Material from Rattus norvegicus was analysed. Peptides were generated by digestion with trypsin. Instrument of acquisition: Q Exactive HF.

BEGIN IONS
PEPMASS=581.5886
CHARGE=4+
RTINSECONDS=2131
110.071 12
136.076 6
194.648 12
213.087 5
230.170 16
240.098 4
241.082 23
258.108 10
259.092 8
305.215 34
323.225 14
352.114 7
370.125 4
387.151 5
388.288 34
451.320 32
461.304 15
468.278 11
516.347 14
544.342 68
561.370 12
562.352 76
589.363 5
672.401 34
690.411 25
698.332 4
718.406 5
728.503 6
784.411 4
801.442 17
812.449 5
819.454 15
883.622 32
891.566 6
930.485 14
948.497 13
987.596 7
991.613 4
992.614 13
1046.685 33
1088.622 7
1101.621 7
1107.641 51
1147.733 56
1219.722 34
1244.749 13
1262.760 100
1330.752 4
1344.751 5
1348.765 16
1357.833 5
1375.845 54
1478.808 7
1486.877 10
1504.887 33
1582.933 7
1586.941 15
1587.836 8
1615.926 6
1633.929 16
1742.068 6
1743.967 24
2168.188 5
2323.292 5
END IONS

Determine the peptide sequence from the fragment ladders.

Precursor at m/z 581.5886 and 4+, hence neutral mass 2322.325 Da.

Stepping through the y ions from the C-terminus, beginning from water plus a proton (19.018):
y1 451.320: +432.302 = K(+304.21)
y2 883.622: +432.302 = K(+304.21)
y3 1046.685: +163.063 = Y
y4 1147.733: +101.048 = T
y5 1262.760: +115.027 = D
y6 1375.845: +113.085 = L/I
y7 1504.887: +129.042 = E
y8 1633.929: +129.042 = E
Subtract the last y ion from the whole peptide (MH+): 689.40 = a gap, left open

Reading from the N-terminal end, the b series starts at a proton (1.007):
b2 562.352: +561.345 = perhaps E + K(+304.21) (order unknown)
b3 690.411: +128.059 = Q
b4 819.454: +129.043 = E
b5 948.497: +129.043 = E

From these steps alone: [561.345 Da]QEELDTYK(+304.21)K(+304.21). Each L may be isoleucine.

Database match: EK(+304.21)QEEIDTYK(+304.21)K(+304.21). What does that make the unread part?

561.345: EK(+304.21), 561.345 by calculation
Its calculated mass is 2322.325 Da, and the precursor gives 2322.325.

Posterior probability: 0.99
Assignments: 136.076 = imm(Y); 240.098 = int QE-H2O; 241.082 = int EE-H2O; 258.108 = int QE; 259.092 = int EE; 305.215 = tag ion; 387.151 = int QEE; 451.320 = y1; 544.342 = b2-H2O; 561.370 = int K(+304.21)Q; 562.352 = b2; 672.401 = b3-H2O; 690.411 = b3; 801.442 = b4-H2O; 812.449 = int DTYK(+304.21); 819.454 = b4; 883.622 = y2; 930.485 = b5-H2O; 948.497 = b5; 1046.685 = y3; 1147.733 = y4; 1244.749 = y5-H2O; 1262.760 = y5; 1357.833 = y6-H2O; 1375.845 = y6; 1486.877 = y7-H2O; 1504.887 = y7; 1615.926 = y8-H2O; 1633.929 = y8; 1743.967 = y9-H2O